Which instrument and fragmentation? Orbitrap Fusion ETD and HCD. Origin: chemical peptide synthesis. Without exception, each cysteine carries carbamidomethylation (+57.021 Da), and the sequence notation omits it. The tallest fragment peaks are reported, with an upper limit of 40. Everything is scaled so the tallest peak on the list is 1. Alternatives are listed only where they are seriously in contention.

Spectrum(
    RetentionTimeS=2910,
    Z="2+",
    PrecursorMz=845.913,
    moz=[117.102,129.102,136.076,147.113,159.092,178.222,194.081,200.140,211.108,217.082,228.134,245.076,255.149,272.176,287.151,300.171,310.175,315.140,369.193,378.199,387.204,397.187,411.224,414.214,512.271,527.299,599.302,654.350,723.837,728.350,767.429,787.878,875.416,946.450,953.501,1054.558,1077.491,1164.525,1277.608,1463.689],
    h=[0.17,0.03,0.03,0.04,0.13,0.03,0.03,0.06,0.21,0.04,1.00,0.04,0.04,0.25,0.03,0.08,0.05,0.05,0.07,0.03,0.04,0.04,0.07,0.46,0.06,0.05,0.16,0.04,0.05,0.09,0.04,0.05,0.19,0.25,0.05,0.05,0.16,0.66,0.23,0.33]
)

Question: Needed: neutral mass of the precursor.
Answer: It comes to 1689.811 Da, via (m/z − 1.00728) × 2.

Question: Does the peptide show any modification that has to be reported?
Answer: No, nothing to report.

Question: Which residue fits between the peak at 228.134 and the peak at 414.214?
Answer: The gap comes to 186.080. The residue that fits is tryptophan (W), residue mass 186.079.

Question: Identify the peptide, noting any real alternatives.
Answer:
1. VQWISMAFESTTYK [99%]

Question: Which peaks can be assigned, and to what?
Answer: 129.102: y(1)-H2O, 136.076: immonium Y, 147.113: y(1), 159.092: immonium W, 200.140: a(2), 211.108: b(2)-NH3, 217.082: internal ES, 228.134: b(2), 272.176: internal WI-CO, 287.151: internal QW-CO, 300.171: internal WI, 310.175: y(2), 315.140: internal QW, 369.193: internal WIS-H2O, 387.204: internal WIS, 397.187: b(3)-NH3, 411.224: y(3), 414.214: b(3), 512.271: y(4), 527.299: b(4), 599.302: y(5), 723.837: y(12)-NH3(2+), 728.350: y(6), 875.416: y(7), 946.450: y(8), 1077.491: y(9), 1164.525: y(10), 1277.608: y(11), 1463.689: y(12)
Probably mixed in: DEDDYTWLYIGSSK [z=2] - 245.076: b(2), 378.199: y(4), 654.350: y(6), 767.429: y(7), 953.501: y(8), 1054.558: y(9)